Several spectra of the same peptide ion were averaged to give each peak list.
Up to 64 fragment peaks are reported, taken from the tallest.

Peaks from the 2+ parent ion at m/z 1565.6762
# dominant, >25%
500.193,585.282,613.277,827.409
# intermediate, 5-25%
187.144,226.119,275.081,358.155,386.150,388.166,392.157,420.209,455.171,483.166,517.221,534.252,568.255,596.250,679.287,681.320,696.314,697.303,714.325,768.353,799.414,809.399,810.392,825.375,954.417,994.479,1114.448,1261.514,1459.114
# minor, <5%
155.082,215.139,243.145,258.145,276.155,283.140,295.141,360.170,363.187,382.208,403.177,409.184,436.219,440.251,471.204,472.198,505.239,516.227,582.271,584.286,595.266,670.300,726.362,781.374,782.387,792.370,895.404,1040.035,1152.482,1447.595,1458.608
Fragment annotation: 187.144 is a2 | 215.139 is b2 | 226.119 is int. PGA | 258.145 is y2-H2O | 276.155 is y2 | 283.140 is int. PAN | 363.187 is y3 | 382.208 is int. PANV | 386.150 is int. PGAC(+57.02) | 388.166 is int. C(+57.02)NI | 420.209 is y4 | 440.251 is b5 | 500.193 is int. PGAC(+57.02)N | 517.221 is y5-NH3 | 534.252 is y5 | 582.271 is b6-H2O | 613.277 is int. PGAC(+57.02)NI | 681.320 is y6 | 696.314 is b7-H2O | 697.303 is b7-NH3 | 714.325 is b7 | 768.353 is y7 | 799.414 is a8 | 809.399 is b8-H2O | 810.392 is b8-H2O iso1 | 825.375 is y8 | 827.409 is b8 | 954.417 is y9 | 1114.448 is y10 | 1152.482 is y20(2+) | 1261.514 is y11 | 1447.595 is y12 | 1458.608 is y26(2+) | 1459.114 is y26(2+) iso1
Putative peptide: TLPGAC(+57.02)NIPANVSNC(+57.02)NWFC(+57.02)EGSFNGSEK
Estimated probability: 0.99
Molecular formula: C132H196N38O45S3; Theoretical neutral mass: 3129.3379 Da; Intensity explained: 70%; Cleavages seen: 15 of 27

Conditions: Sample organism: Homo sapiens. The spectra were recorded with HCD fragmentation.